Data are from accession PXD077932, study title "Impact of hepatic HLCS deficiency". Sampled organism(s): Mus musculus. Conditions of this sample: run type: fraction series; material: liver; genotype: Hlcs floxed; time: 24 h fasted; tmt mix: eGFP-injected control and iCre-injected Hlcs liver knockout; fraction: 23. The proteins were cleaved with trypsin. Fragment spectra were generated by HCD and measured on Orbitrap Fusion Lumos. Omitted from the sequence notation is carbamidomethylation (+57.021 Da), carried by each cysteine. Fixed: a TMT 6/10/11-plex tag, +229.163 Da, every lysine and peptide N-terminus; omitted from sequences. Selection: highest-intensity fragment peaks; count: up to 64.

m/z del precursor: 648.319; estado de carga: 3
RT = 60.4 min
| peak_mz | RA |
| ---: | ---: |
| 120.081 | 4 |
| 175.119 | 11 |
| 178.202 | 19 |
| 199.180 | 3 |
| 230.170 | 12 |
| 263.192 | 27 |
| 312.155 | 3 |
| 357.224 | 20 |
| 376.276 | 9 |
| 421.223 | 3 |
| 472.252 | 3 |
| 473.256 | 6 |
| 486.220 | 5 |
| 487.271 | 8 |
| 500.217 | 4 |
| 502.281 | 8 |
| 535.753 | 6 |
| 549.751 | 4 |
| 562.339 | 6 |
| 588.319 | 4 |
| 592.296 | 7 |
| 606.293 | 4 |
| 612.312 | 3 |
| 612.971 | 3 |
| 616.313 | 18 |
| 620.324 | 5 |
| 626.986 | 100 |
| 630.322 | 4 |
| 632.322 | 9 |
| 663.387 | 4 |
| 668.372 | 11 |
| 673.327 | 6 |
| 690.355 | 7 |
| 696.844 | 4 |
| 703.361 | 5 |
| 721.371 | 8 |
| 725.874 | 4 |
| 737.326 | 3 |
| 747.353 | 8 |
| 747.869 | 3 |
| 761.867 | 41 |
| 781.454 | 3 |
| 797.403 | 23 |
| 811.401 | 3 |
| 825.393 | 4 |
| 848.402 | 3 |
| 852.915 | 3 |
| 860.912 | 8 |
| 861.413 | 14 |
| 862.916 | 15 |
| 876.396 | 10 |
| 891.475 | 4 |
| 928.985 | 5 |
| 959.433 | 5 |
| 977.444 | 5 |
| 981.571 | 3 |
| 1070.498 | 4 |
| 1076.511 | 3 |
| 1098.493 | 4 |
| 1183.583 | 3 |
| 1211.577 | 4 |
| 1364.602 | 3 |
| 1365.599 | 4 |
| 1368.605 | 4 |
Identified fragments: none made
Top hit: unidentified
Precursor neutral mass: 1941.935 Da